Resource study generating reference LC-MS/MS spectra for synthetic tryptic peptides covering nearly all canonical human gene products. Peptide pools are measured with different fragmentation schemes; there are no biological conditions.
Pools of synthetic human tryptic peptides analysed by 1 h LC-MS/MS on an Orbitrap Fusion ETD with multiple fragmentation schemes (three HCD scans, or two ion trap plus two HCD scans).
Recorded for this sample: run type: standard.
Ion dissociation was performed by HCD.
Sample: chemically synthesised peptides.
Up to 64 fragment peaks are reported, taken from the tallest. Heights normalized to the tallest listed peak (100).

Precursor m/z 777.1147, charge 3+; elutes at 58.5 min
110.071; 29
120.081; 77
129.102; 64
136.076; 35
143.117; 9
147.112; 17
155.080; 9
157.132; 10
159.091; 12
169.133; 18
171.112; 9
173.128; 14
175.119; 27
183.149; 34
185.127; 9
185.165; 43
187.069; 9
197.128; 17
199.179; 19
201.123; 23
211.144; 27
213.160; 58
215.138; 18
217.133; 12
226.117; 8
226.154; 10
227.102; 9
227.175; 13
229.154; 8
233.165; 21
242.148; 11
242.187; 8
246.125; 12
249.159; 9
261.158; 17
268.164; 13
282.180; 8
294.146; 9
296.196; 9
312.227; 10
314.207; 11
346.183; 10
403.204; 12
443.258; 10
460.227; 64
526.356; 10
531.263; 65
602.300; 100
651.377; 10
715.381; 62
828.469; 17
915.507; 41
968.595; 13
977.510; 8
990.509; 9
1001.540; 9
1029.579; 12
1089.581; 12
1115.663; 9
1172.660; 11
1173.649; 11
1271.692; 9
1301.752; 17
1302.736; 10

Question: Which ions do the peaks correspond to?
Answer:
- 120.081: Imm-F
- 157.132: LA-CO internal
- 173.128: VT-CO internal
- 175.119: y1
- 185.127: LA internal
- 185.165: a2
- 187.069: GE internal
- 197.128: TL-H2O internal
- 199.179: LL-CO internal
- 201.123: VT internal
- 213.160: b2
- 215.138: TL internal
- 227.175: LL internal
- 242.187: LK internal
- 296.196: LVT-H2O internal
- 312.227: b3
- 314.207: LVT internal
- 346.183: y3
- 403.204: y4
- 460.227: y5
- 526.356: b5
- 531.263: y6
- 602.300: y7
- 651.377: b13^2+
- 715.381: y8
- 828.469: y9
- 915.507: y10
- 1301.752: b13

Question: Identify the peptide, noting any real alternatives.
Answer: VLVTLKAGSVFGEISLLAAGGGNR 99%